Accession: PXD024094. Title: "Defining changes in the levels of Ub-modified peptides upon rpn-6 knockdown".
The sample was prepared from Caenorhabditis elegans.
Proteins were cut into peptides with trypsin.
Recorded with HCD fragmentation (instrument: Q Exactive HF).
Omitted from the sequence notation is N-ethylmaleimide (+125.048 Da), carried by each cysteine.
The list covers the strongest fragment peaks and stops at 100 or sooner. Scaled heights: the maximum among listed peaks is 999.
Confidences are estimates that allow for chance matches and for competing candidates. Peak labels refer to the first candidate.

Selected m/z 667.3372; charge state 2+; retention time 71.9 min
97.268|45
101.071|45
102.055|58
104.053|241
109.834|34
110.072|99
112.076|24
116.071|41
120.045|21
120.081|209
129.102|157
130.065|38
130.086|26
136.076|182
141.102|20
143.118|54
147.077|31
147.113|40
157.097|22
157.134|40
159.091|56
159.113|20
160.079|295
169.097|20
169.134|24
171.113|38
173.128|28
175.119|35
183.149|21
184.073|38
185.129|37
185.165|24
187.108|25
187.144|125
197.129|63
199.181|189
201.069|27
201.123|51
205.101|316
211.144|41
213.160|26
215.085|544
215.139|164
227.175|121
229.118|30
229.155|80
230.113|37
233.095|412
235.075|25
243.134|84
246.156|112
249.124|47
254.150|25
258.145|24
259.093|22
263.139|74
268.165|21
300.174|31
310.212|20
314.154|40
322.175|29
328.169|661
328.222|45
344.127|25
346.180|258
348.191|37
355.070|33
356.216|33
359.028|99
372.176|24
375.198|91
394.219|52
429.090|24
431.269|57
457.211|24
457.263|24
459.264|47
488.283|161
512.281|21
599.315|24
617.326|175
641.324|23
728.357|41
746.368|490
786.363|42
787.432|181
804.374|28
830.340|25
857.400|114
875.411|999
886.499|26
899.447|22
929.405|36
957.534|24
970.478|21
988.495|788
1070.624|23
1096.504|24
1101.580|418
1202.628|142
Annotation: y2 +RA (246.156) | y3 +E (375.198) | y4 +L (488.283) | y5 +E (617.326) | y6 +E (746.368) | y7 +E (875.411) | y8 +L (988.495) | y9 +L (1101.580) | y10 +T (1202.628) | b2 +MT (233.095) | b3 +L (346.180) | b4 +L (459.264) | y5-H2O (599.315) | y6-H2O (728.357) | y7-H2O (857.400) | y8-H2O (970.478) | b2-H2O (215.085) | b3-H2O (328.169) | a2 (205.101) | a4 (431.269) | TL-CO internal (187.144) | TL-H2O internal (197.129) | LL-CO internal (199.181) | TL internal (215.139) | LL internal (227.175) | LE internal (243.134) | EE internal (259.093) | TLL-H2O internal (310.212) | TLL internal (328.222) | LLE internal (356.216) | LEE internal (372.176) | TLLE internal (457.263) | E immonium (102.055) | M immonium (104.053)
Ranking: {"MTLLEEELERA": "secure"}
Modified residues: none
Monoisotopic mass: 1332.6595 Da
Cleavages seen: 9 of 10
From protein: Tropomyosin isoforms a/b/d/f (lev-11, Q22866)
Species: Caenorhabditis elegans
Neutral mass: 1332.660 Da
Cleavage: one end was not made by the enzyme
Stretches of unproven order: R10-A11